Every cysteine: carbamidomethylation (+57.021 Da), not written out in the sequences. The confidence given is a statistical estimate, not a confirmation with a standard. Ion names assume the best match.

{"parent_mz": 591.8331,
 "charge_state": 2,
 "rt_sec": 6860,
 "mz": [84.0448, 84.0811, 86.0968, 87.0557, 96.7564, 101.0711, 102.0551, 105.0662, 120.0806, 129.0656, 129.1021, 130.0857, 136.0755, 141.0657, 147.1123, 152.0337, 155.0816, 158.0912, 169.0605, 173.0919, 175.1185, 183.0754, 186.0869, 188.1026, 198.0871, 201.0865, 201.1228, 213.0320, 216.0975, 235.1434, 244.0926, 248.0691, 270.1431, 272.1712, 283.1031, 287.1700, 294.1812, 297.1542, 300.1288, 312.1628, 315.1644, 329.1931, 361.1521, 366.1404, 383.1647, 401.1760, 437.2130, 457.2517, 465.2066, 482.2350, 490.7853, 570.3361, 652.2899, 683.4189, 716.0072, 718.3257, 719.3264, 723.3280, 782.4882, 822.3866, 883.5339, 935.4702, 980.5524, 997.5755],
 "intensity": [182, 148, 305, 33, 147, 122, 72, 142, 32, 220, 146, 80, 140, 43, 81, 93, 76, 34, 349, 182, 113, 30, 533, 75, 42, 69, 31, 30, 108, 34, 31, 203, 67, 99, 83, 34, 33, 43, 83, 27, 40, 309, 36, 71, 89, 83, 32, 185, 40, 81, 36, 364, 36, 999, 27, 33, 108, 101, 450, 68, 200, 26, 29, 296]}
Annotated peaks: [(683.4189, "y6"), (186.0869, "b2"), (782.4882, "y7"), (570.3361, "y5"), (169.0605, "b2-NH3"), (329.1931, "y3"), (86.0968, "immonium L/I"), (997.5755, "y9"), (883.5339, "y8"), (457.2517, "y4"), (84.0448, "immonium Q-NH3"), (101.0711, "immonium Q"), (175.1185, "y1"), (216.0975, "NT internal"), (272.1712, "y2"), (383.1647, "b4-H2O"), (300.1288, "b3"), (283.1031, "b3-NH3"), (401.1760, "b4"), (482.2350, "b5-H2O"), (155.0816, "GP internal"), (188.1026, "NT-CO internal"), (297.1542, "NTV-H2O internal"), (198.0871, "NT-H2O internal"), (315.1644, "NTV internal"), (158.0912, "a2"), (87.0557, "immonium N"), (201.1228, "TV internal"), (980.5524, "y9-NH3"), (312.1628, "y3-NH3")]
Matches: {"GQNTVLLQGPR": "99%"}
Modified residues: none | Calculated mass: 1181.6517 Da | Precursor mass error: -0.0 ppm | Bonds covered: 9 of 10 | From protein: Large ribosomal subunit protein uL15/eL18 domain-containing protein (TRIADDRAFT_52962, B3RMX6) | Measured neutral mass: 1181.652 Da

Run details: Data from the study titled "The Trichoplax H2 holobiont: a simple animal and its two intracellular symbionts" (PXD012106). The sample analysed here came from Trichoplax sp. H2. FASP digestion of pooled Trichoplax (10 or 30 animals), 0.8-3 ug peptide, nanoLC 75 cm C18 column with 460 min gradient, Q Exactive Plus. The sample: material: whole animals. Enzyme: trypsin. The experiment used HCD for fragmentation.